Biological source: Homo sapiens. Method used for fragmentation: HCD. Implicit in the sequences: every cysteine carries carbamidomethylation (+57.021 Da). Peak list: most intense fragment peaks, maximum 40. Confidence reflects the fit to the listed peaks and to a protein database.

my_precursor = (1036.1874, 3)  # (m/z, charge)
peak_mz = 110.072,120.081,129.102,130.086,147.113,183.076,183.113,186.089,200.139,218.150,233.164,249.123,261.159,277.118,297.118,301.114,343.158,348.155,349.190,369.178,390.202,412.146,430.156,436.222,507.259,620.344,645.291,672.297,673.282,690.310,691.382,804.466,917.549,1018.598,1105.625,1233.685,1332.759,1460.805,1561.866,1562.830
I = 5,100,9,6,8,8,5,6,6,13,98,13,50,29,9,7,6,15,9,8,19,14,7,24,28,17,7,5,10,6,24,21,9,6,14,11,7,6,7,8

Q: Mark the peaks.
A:
ion	m/z
Imm-H	110.072
Imm-F	120.081
y(1)-H2O	129.102
y(1)-NH3	130.086
y(1)	147.113
internal AN	186.089
y(2)-H2O	200.139
y(2)	218.150
a(2)	233.164
internal FE-CO	249.123
b(2)	261.159
internal FE	277.118
internal AND	301.114
internal NDL	343.158
internal FEA	348.155
y(3)	349.190
b(3)	390.202
internal EAND	430.156
y(4)	436.222
y(5)	507.259
y(6)	620.344
b(6)-H2O	672.297
b(6)-NH3	673.282
b(6)	690.310
y(7)	691.382
y(8)	804.466
y(9)	917.549
y(10)	1018.598
y(11)	1105.625
y(12)	1233.685
y(13)	1332.759
y(14)	1460.805
y(15)	1561.866

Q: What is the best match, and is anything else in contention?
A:
1. IFEANDLFENTNHTQVQSTLLALASMAK 99%

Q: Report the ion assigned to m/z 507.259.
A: What appears at m/z 507.259 is y(5), namely the last 5 residues (ASMAK), charge 1+.

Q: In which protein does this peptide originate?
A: Calponin-1 (CNN1, P51911), residues 105 to 132.

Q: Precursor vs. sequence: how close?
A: The theoretical m/z is 1036.1886, which gives an error of -1.2 ppm.

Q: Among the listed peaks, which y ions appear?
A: y1, y2, y3, y4, y5, y6, y7, y8, y9, y10, y11, y12, y13, y14 and y15.